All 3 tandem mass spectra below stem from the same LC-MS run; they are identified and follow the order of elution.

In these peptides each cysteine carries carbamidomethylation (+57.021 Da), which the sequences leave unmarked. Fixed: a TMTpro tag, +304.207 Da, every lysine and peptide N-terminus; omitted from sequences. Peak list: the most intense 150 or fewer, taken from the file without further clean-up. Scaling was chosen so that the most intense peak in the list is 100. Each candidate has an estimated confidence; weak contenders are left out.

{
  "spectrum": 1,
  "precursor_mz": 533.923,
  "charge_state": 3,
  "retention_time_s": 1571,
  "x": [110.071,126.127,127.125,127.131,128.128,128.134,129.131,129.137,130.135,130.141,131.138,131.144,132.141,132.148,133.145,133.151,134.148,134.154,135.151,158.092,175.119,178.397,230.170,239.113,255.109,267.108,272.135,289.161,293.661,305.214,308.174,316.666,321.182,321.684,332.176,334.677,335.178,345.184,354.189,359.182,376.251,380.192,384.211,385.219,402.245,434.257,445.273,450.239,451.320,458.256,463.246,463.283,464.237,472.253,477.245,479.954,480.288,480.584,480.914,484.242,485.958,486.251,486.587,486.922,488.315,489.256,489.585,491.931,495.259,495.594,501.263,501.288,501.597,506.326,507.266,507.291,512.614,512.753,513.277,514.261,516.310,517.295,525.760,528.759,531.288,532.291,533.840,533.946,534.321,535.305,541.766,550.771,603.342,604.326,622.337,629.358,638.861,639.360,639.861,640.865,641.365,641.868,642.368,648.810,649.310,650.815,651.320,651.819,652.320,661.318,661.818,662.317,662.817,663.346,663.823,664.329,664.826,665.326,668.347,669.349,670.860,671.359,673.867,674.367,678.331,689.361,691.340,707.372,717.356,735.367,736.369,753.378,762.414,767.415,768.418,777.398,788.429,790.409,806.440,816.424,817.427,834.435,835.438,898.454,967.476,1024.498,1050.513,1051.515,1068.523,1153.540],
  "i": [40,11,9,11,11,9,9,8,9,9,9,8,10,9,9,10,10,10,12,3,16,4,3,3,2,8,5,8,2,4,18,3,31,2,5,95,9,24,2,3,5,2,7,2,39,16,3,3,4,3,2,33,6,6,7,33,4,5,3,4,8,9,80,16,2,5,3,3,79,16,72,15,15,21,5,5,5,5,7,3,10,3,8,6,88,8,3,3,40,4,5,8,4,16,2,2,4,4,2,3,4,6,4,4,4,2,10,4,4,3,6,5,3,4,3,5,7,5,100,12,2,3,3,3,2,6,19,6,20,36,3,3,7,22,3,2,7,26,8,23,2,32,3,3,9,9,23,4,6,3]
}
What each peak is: y1 +R at 175.119, y2 +N at 289.161, y3 +L at 402.245, y4 +E at 531.288, y5 +H at 668.347, y5^2 at 334.677, y6 +V at 767.415, y6^2 at 384.211, y7 +M at 898.454, b1 +E at 434.257, y1-17 at 158.092, y2-17 at 272.135, y4-18 at 513.277, y4-17 at 514.261, y5-17 at 651.320, y8-98 at 967.476, y8-98^2 at 484.242, y9-98 at 1068.523, b2-18 at 517.295, b3-98 at 604.326, b4-98 at 735.367, b5-98 at 834.435, b6-98^2 at 486.251, b7-98^2 at 550.771, b9-98^2 at 664.329, prec-98^3 at 501.263, internal HE-28 at 239.113, internal HE at 267.108, internal HEL at 380.192, imm(H) at 110.071, intact tag at 305.214, tag reporter at 126.127, tag reporter at 127.125, tag reporter at 127.131, tag reporter at 128.128, tag reporter at 128.134, tag reporter at 129.131, tag reporter at 129.137, tag reporter at 130.135, tag reporter at 130.141, tag reporter at 131.138, tag reporter at 131.144, tag reporter at 132.141, tag reporter at 132.148, tag reporter at 133.145, tag reporter at 133.151, tag reporter at 134.148, tag reporter at 134.154, tag reporter at 135.151, y5^2 isotope at 335.178, prec-98^3 isotope at 501.597, y4 isotope at 532.291, y5-17 isotope at 652.320, b9-98^2 isotope at 664.826, b9-98^2 2nd isotope at 665.326, y5 isotope at 669.349, b4-98 isotope at 736.369, y6 isotope at 768.418, b5-98 isotope at 835.438
Suggested sequence: ETS[+79.9663]MVHELNR 98%
Chemical formula: C57[13C]7H108N17[15N]2O24PS; Order taken from the database: T2-S3

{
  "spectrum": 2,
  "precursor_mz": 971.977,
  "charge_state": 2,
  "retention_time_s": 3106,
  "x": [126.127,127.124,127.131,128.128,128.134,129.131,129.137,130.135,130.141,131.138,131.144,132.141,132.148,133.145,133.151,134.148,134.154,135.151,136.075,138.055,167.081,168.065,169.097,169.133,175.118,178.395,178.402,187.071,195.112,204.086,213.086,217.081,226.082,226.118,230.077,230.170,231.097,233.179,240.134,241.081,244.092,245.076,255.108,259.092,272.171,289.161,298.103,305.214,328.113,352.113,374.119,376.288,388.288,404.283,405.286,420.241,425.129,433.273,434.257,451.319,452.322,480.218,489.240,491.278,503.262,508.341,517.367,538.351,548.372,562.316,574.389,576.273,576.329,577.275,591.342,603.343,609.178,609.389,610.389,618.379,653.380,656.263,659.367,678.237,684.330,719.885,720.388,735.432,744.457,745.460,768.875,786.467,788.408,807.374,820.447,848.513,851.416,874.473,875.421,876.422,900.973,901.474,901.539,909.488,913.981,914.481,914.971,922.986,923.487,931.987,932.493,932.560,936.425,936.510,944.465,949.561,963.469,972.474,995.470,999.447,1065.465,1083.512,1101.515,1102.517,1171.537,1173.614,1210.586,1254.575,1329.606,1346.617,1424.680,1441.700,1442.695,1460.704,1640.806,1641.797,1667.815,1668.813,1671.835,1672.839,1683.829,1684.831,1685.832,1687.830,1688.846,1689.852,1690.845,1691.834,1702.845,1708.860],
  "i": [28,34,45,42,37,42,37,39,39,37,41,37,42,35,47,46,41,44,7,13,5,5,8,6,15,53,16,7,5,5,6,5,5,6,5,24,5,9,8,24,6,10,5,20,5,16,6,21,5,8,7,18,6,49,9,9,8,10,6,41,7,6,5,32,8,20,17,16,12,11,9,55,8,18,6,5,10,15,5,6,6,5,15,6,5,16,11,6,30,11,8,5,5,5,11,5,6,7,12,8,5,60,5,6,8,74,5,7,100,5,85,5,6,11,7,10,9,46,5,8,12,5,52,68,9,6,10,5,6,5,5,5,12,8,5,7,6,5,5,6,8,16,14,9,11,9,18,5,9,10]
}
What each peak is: y1 +R at 175.118, y2 +N at 289.161, y4 +AE at 489.240, y5 +S at 576.273, y8 +AID at 875.421, y10 +PE at 1101.515, b1 +V at 404.283, b2 +L at 517.367, b3 +G at 574.389, y10-18 at 1083.512, y14-98 at 1441.700, b5-98 at 744.457, a1 at 376.288, prec-98^2 at 922.986, prec-17^2 at 963.469, intact tag at 305.214, tag reporter at 126.127, tag reporter at 127.124, tag reporter at 127.131, tag reporter at 128.128, tag reporter at 128.134, tag reporter at 129.131, tag reporter at 129.137, tag reporter at 130.135, tag reporter at 130.141, tag reporter at 131.138, tag reporter at 131.144, tag reporter at 132.141, tag reporter at 132.148, tag reporter at 133.145, tag reporter at 133.151, tag reporter at 134.148, tag reporter at 134.154, tag reporter at 135.151, b1 isotope at 405.286, y5 isotope at 577.275, b5-98 isotope at 745.460, y8 isotope at 876.422, y10 isotope at 1102.517
Suggested sequence: VLGTS[+79.9663]PEAIDSAENR 85%; or VLGT[+79.9663]SPEAIDSAENR 15%
The doubt is over which residue is modified.
Chemical formula: C72[13C]7H133N20[15N]2O32P; Order taken from the database: T4-S5, P6-E7, A8-D10, A12-E13

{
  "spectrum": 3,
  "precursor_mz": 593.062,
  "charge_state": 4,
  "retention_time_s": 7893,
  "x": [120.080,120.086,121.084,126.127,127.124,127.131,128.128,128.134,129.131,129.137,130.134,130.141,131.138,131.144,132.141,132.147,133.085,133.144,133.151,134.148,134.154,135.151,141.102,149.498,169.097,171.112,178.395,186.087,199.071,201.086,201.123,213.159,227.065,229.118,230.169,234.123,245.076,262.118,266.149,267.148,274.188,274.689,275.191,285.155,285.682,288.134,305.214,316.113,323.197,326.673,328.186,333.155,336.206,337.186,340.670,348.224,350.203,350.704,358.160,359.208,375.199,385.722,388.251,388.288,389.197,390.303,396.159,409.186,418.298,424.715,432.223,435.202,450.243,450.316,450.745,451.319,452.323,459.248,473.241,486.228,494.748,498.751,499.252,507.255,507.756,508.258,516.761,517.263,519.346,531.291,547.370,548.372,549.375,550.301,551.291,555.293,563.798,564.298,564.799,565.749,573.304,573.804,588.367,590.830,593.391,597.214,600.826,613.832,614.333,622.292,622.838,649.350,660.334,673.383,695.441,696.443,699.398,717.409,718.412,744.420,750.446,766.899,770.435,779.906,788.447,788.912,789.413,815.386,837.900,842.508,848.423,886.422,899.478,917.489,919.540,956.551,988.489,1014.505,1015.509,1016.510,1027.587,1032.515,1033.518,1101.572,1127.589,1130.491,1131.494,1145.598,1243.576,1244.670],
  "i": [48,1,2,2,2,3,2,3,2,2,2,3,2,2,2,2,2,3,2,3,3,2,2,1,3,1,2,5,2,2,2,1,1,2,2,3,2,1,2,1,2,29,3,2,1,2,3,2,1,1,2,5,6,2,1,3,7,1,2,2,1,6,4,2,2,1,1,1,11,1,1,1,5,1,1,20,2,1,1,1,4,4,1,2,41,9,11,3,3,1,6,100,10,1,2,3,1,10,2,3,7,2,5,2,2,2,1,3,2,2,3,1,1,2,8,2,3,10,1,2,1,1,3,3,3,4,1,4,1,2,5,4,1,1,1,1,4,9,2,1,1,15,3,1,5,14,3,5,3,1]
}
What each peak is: y1 +K at 451.319, y2 +P at 548.372, y2^2 at 274.689, y3 +F at 695.441, y3^2 at 348.224, y4 +F at 842.508, y5 +N at 956.551, y6 +A at 1027.587, b1 +I at 418.298, b2 +T at 519.346, b4 +S[+79.9663]E at 815.386, b5 +A at 886.422, b7 +ED at 1130.491, b8 +L at 1243.576, b3-98 at 588.367, b4-98 at 717.409, b5-98 at 788.447, b6-98 at 917.489, b7-98 at 1032.515, b8-98 at 1145.598, b9-98 at 1244.670, a1 at 390.303, internal VA at 171.112, internal AN at 186.087, internal EA at 201.086, internal DL-28 at 201.123, internal LV at 213.159, internal ED-18 at 227.065, internal DL at 229.118, internal NF-28 at 234.123, internal ED at 245.076, internal NF at 262.118, internal VAN at 285.155, internal AED at 316.113, internal DLV at 328.186, internal ANF at 333.155, internal EDL at 358.160, internal NFF at 409.186, internal VANF at 432.223, imm(F) at 120.080, intact tag at 305.214, tag reporter at 126.127, tag reporter at 127.124, tag reporter at 127.131, tag reporter at 128.128, tag reporter at 128.134, tag reporter at 129.131, tag reporter at 129.137, tag reporter at 130.134, tag reporter at 130.141, tag reporter at 131.138, tag reporter at 131.144, tag reporter at 132.141, tag reporter at 132.147, tag reporter at 133.144, tag reporter at 133.151, tag reporter at 134.148, tag reporter at 134.154, tag reporter at 135.151, imm(F) isotope at 121.084, y2^2 isotope at 275.191, y1 isotope at 452.323, y2 isotope at 549.375, y3 isotope at 696.443, b4-98 isotope at 718.412, b7-98 isotope at 1033.518, b7 isotope at 1131.494
Suggested sequence: ITS[+79.9663]EAEDLVANFFPK 95%
Chemical formula: C93[13C]14H168N19[15N]4O34P; Order taken from the database: S3-E4, E6-D7

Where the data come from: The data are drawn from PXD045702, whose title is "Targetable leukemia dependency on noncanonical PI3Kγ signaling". The sample comes from Homo sapiens. The protein sample was treated with trypsin for digestion. Spectra were acquired by HCD fragmentation; the instrument was Orbitrap Fusion Lumos.